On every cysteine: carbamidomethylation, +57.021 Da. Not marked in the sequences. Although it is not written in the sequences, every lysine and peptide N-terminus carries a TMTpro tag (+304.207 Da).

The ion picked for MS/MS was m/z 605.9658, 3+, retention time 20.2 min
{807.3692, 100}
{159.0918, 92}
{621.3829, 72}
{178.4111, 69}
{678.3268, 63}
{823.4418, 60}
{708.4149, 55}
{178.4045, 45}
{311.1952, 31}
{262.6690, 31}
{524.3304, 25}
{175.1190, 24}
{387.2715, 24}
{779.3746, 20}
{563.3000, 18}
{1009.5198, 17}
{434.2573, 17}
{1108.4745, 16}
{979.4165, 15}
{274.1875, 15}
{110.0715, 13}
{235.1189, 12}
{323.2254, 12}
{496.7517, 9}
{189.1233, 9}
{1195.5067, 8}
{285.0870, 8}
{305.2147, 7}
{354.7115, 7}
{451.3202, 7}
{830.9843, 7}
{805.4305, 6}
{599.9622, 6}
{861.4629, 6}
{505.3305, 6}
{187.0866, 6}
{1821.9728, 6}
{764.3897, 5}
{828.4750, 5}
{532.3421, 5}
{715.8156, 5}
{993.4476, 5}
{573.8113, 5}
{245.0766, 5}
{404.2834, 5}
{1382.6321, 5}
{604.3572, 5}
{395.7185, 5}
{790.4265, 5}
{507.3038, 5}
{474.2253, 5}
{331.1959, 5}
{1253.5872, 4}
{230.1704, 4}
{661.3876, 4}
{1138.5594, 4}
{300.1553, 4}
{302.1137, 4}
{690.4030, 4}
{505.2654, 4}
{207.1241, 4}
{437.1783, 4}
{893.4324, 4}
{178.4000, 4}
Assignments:
m/z 175.1190: y1
m/z 274.1875: y2
m/z 387.2715: y3
m/z 524.3304: y4
m/z 262.6690: y4²⁺
m/z 621.3829: y5
m/z 311.1952: y5²⁺
m/z 708.4149: y6
m/z 354.7115: y6²⁺
m/z 823.4418: y7
m/z 1009.5198: y8
m/z 505.2654: y8²⁺
m/z 1138.5594: y9
m/z 1253.5872: y10
m/z 1382.6321: y11
m/z 434.2573: b1
m/z 563.3000: b2
m/z 678.3268: b3
m/z 807.3692: b4
m/z 993.4476: b5
m/z 1108.4745: b6
m/z 1195.5067: b7
m/z 507.3038: y4-NH3
m/z 604.3572: y5-NH3
m/z 690.4030: y6-H2O
m/z 805.4305: y7-H2O
m/z 496.7517: y8-NH3²⁺
m/z 779.3746: a4
m/z 599.9622: p-H2O³⁺
m/z 207.1241: int PH-CO
m/z 235.1189: int PH
m/z 245.0766: int ED
m/z 302.1137: int WD
m/z 437.1783: int DSPH
m/z 110.0715: immonium H
m/z 159.0918: immonium W
m/z 305.2147: tag ion
Peptide matches: {"EEDEWDSPHIVR": "very strong"}
PTMs: only the fixed ones | Formula: C73[13C]7H119N19[15N]2O27 | Explained intensity: 75% | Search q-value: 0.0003 | Protein match: Prolyl 4-hydroxylase subunit alpha-2 (P4HA2, O15460) | Position in protein: 329-340 | Neutral mass: 1814.876 Da | Order not fixed by the main ion series: none

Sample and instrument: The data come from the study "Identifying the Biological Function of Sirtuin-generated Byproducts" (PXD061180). Biological source: Homo sapiens. Recorded for this sample: strain: HCT116; material: cell lysate; extract: soluble fraction after 48-58 °C heat gradient; multiplexed treatments: water control, O-acetyl-ADP-ribose, ADP-ribose, nicotinamide, NAD, AMP (1 mM each). The digesting enzyme was trypsin. Run on Orbitrap Fusion Lumos, fragmented with HCD.